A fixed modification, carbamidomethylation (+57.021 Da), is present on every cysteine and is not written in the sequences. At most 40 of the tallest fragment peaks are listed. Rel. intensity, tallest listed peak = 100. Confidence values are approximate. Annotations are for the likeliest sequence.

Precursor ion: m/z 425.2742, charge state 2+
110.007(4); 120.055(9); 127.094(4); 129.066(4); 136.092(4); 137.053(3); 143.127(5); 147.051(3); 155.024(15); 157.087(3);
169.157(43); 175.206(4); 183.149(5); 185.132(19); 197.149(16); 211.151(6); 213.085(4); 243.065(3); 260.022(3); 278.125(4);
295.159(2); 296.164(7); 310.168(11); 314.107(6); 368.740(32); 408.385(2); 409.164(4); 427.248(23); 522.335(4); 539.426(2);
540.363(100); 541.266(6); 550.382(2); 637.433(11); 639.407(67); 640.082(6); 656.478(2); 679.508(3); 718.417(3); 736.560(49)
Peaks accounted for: 183.149 a(2), 185.132 y(1), 211.151 b(2), 296.164 y(2)-H2O, 368.740 y(6)^2, 427.248 y(3), 522.335 y(4)-H2O, 540.363 y(4), 639.407 y(5)
ID: IPVIIER[+10.0083]
Assignment confidence: very strong, 99%
Close rivals: nothing close
Chemical formula: C33[13C]6H70N6[15N]4O10
Calculated mass: 848.5359 Da
Precursor error: -2.4 ppm
Bond coverage: 5 of 6
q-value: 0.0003
Observed mass: 848.534 Da
Order taken from the database: I5-E6

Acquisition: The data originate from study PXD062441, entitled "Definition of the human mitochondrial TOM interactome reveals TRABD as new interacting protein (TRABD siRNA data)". The sample is from Homo sapiens. Experimental condition: strain: HEK293 Flp-In T-REx; material: whole cell lysate; medium: SILAC DMEM high glucose with 10% dialyzed FBS; time: 72 h after siRNA transfection; silac mix: TRABD siRNA versus non-targeting siRNA. The peptides come from proteins digested with trypsin. Mass spectrometer: Orbitrap Ascend. Fragmentation method: HCD.